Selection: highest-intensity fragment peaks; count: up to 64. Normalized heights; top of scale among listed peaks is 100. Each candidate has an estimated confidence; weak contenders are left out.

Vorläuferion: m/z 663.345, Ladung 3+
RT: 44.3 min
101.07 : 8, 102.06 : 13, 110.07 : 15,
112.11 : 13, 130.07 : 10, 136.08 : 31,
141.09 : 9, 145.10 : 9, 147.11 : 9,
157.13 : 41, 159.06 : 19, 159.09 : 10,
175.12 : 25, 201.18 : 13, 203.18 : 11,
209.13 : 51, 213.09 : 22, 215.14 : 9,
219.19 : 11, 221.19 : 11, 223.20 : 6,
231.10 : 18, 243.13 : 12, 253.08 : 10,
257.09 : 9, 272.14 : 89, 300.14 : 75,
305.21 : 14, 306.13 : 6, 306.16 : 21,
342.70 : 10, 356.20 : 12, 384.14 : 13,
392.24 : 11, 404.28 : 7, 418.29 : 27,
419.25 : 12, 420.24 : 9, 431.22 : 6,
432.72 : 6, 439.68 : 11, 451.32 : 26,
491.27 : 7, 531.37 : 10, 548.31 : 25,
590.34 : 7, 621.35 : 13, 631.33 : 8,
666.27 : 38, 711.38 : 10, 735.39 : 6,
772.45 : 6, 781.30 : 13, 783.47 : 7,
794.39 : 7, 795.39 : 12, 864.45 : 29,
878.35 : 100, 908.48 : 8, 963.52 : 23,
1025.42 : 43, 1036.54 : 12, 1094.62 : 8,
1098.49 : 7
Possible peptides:
- (+304.21)-LITDGEENTYPYIR - 40%
- (+304.21)-ADFPEDAVRRGHGTR - 5%
The fragments do not clearly separate these candidates.
Measured neutral mass: 1987.013 Da
Peak identities (top candidate): 102.06 Imm-E | 136.08 Imm-Y | 175.12 y_1 | 305.21 tag ion | 356.20 y_5²⁺ | 418.29 b_1 | 531.37 b_2 | 548.31 y_4 | 711.38 y_5 | 795.39 y_6-NH3 | 908.48 y_7-H2O

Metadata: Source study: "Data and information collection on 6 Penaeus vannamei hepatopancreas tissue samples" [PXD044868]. Organism: Penaeus vannamei. Recorded for this sample: material: hepatopancreas; treatment: white spot syndrome virus infection; time: 12 h post infection. The protease here was trypsin. The instrument used was Q Exactive HF.